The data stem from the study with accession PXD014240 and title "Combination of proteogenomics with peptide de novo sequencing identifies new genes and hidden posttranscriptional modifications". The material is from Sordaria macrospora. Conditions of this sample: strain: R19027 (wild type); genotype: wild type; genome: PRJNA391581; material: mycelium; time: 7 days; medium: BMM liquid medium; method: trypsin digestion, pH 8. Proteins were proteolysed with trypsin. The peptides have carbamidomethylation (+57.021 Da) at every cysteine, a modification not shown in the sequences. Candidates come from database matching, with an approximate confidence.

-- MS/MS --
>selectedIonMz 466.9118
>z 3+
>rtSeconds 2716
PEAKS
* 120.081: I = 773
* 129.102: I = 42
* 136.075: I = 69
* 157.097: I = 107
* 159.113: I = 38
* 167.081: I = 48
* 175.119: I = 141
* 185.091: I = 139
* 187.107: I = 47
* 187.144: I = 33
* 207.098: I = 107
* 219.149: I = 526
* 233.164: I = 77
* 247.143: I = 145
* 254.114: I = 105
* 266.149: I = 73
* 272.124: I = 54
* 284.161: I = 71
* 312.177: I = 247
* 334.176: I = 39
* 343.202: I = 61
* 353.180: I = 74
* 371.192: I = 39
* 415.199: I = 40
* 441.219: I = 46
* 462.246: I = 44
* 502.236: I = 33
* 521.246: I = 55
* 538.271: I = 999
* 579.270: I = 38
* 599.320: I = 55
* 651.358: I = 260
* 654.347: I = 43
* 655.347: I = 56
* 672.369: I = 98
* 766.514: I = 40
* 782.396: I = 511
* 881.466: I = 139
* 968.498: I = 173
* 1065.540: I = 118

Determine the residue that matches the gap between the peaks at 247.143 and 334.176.
Delta = 87.033; match: serine (S) (residue mass 87.032).

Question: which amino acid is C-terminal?
Arginine, R.

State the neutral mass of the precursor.
Evaluating 3 × (m/z − 1.00728) gives 1397.714 Da.

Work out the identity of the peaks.
120.081 (imm(F)), 157.097 (internal SP-28), 159.113 (internal VS-28), 167.081 (internal SP-18), 175.119 (y1), 185.091 (internal SP), 187.107 (internal VS), 219.149 (a2), 247.143 (b2), 254.114 (internal SPS-18), 266.149 (internal VSP-18), 272.124 (internal SPS), 284.161 (internal VSP), 312.177 (y2), 334.176 (b3), 371.192 (internal VSPS), 415.199 (internal PSVM), 441.219 (y3), 521.246 (y4-17), 538.271 (y4), 599.320 (b6-18), 651.358 (y5), 782.396 (y6), 881.466 (y7), 968.498 (y8), 1065.540 (y9)

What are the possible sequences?
* FVSPSVMLPEHR [very high]

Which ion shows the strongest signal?
m/z 538.271, ion y4, the last 4 residues (PEHR), charge 1+.